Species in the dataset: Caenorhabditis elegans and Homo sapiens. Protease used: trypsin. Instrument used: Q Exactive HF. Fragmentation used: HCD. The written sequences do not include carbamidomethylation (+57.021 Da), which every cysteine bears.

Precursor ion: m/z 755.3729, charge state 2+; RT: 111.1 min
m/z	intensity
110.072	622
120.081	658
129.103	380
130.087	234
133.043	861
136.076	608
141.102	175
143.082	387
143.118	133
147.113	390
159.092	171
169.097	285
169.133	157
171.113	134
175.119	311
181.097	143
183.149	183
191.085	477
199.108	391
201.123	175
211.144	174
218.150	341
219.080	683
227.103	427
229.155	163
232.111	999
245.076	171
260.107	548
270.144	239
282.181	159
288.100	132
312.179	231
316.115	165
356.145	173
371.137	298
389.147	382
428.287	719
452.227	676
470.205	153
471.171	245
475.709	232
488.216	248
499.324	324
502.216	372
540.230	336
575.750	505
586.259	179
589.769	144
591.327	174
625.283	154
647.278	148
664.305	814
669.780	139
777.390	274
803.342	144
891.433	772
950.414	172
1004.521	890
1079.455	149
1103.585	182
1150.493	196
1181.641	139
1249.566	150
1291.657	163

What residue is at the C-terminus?
Arginine [R].

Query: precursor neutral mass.
The expression (m/z − 1.00728) × 2 evaluates to 1508.731 Da.

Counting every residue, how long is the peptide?
Its length is 14 residues.

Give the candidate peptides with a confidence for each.
SMSTVINLPDGGYR (confidence 99%)

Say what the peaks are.
175.119 y1 +R | 452.227 y4 +GGY | 664.305 y6 +PD | 777.390 y7 +L | 891.433 y8 +N | 1004.521 y9 +I | 1103.585 y10 +V | 1291.657 y12 +ST | 219.080 b2 +SM | 647.278 y6-NH3 | 288.100 b3-H2O | 389.147 b4-H2O | 488.216 b5-H2O | 191.085 a2 | 136.076 Imm-Y

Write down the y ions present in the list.
y1, y4, y6, y7, y8, y9, y10 and y12.

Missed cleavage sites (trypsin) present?
There are none.

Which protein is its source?
Calcium-transporting ATPase (mca-3, O76832, Caenorhabditis elegans), residues 541 to 554.

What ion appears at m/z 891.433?
The m/z 891.433 peak is y8, meaning the last 8 residues (NLPDGGYR), charge 1+.